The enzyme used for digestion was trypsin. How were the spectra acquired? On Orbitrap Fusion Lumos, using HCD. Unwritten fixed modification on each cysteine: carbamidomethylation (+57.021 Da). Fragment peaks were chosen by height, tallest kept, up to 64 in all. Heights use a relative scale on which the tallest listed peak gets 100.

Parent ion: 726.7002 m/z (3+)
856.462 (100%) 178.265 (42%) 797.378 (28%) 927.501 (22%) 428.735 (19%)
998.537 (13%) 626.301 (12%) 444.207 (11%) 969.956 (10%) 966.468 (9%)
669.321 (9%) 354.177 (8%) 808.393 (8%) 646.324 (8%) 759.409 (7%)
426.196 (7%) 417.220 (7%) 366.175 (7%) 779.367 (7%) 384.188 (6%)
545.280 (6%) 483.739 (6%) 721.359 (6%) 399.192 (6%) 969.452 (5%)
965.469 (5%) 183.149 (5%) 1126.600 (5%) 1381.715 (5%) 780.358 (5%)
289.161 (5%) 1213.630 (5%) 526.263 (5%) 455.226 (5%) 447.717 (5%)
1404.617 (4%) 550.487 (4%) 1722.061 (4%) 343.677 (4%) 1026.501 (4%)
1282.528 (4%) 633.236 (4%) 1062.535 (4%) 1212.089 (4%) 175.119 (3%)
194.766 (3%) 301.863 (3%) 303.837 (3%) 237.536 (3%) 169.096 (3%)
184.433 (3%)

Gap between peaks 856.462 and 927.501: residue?
Between the peaks lies a gap of 71.039, matching alanine (A), for which the residue mass is 71.037.

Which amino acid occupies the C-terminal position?
Arginine, symbol R.

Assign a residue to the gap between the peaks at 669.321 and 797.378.
Subtraction gives 128.057, which matches the residue mass of glutamine (Q) (128.059).

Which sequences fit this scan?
{"SPTSAPQQPASQAAPLTQGQGR": "almost certain"}

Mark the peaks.
AP internal 169.096; y1 175.119; PQQ internal 354.177; SAPQ internal 384.188; y4 417.220; b5-H2O 426.196; y8++ 428.735; b5 444.207; PASQA internal 455.226; PASQAA internal 526.263; y5 545.280; y6 646.324; b7 669.321; y7 759.409; b8-H2O 779.367; b8-NH3 780.358; b8 797.378; y8 856.462; y9 927.501; b10 965.469; y10 998.537; y11 1126.600; y12 1213.630; y14 1381.715